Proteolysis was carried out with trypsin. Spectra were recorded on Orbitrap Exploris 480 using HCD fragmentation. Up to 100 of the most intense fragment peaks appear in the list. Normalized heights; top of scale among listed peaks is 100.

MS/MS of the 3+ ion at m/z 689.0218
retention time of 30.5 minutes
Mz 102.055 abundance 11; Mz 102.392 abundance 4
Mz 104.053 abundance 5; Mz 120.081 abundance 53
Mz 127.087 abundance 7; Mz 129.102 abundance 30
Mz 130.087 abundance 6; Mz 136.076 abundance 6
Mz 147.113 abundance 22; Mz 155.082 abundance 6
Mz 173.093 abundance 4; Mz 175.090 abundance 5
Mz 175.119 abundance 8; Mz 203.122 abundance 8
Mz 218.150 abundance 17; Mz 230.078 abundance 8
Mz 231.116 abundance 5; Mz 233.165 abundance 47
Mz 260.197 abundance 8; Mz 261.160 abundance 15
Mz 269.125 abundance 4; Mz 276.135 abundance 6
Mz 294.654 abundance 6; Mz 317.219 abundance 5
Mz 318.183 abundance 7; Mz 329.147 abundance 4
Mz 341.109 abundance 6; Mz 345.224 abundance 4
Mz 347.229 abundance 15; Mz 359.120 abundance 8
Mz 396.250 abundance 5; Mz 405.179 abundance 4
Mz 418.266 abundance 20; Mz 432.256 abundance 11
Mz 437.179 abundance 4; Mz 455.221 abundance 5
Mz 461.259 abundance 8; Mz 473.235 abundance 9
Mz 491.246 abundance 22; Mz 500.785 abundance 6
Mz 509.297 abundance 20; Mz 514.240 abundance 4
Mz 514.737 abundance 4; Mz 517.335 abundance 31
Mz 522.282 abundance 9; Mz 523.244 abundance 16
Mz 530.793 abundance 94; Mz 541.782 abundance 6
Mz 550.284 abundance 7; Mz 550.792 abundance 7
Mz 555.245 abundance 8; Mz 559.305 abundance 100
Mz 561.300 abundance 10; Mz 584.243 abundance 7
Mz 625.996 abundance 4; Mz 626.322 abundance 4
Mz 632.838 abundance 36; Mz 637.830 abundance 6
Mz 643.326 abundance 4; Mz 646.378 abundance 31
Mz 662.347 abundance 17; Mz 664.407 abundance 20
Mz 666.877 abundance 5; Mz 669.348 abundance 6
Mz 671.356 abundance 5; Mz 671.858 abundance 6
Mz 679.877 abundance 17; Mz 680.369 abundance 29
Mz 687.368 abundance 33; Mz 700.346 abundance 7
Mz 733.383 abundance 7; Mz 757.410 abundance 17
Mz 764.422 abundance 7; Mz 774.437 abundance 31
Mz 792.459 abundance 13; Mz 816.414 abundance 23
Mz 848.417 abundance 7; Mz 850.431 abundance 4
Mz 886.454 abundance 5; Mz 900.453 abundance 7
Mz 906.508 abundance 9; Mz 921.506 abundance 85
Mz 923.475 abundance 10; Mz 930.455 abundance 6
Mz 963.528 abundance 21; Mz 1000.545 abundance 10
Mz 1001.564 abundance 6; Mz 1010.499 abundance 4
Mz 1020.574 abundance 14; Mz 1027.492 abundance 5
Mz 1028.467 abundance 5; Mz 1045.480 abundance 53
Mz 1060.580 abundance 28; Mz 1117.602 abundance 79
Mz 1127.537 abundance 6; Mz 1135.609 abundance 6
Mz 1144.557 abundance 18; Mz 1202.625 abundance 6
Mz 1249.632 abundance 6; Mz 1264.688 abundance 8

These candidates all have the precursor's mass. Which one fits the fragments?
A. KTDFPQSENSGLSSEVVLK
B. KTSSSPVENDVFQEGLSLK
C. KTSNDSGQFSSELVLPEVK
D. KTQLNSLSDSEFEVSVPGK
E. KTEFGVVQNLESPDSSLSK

Option B: KTSSSPVENDVFQEGLSLK. Matched b and y ions stand at 3 for A, 18 for B, 1 for C, 1 for D and 5 for E.

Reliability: 99%
Ions assigned: 102.06 -> immonium E | 120.08 -> immonium F | 129.10 -> y1-H2O | 130.09 -> y1-NH3 | 147.11 -> y1 | 230.08 -> int. ND | 260.20 -> y2 | 276.14 -> int. FQ | 294.65 -> b6²⁺ | 329.15 -> int. NDV | 341.11 -> int. END-H2O | 347.23 -> y3 | 359.12 -> int. END | 405.18 -> int. FQE | 461.26 -> y8²⁺ | 473.24 -> b5-H2O | 491.25 -> b5 | 514.24 -> b10-H2O²⁺ | 514.74 -> b10-NH3²⁺ | 517.34 -> y5 | 523.24 -> b10²⁺ | 555.25 -> int. PVEND | 559.31 -> y10-H2O²⁺ | 646.38 -> y6 | 687.37 -> b7 | 757.41 -> y7-NH3 | 774.44 -> y7 | 816.41 -> b8 | 921.51 -> y8 | 930.46 -> b9 | 1020.57 -> y9 | 1045.48 -> b10 | 1135.61 -> y10 | 1144.56 -> b11